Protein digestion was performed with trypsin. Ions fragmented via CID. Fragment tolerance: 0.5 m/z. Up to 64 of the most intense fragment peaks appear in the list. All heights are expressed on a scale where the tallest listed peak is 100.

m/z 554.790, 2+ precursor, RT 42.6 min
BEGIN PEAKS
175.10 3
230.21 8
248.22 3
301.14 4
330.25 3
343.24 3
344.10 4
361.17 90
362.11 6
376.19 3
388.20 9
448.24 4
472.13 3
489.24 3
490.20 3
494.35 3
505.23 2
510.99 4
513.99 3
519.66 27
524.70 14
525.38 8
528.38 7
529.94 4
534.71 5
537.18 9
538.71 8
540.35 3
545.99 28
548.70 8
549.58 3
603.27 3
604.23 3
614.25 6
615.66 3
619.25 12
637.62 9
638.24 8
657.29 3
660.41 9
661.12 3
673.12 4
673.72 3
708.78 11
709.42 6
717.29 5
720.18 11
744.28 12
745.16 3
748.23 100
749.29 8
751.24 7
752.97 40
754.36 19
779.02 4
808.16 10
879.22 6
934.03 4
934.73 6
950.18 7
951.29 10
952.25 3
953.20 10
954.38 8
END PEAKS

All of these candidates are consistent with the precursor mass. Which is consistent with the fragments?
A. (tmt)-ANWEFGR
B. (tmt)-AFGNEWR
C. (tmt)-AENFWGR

Best fit: B
Compare the matched b and y ions: 4 for A, 12 for B and 4 for C.

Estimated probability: 0.98
Peak annotations:
m/z 748.23: b5+
m/z 361.17: y2+
m/z 545.99: parent-H2O++
m/z 619.25: b4+
m/z 808.16: y6+
m/z 749.29: b5+ iso1
m/z 362.11: y2+ iso1
m/z 301.14: b1+
m/z 344.10: y2-NH3+
m/z 448.24: b2+
m/z 604.23: y4+
m/z 175.10: y1+
m/z 490.20: y3+
m/z 472.13: y3-H2O+
m/z 661.12: y5+
m/z 505.23: b3+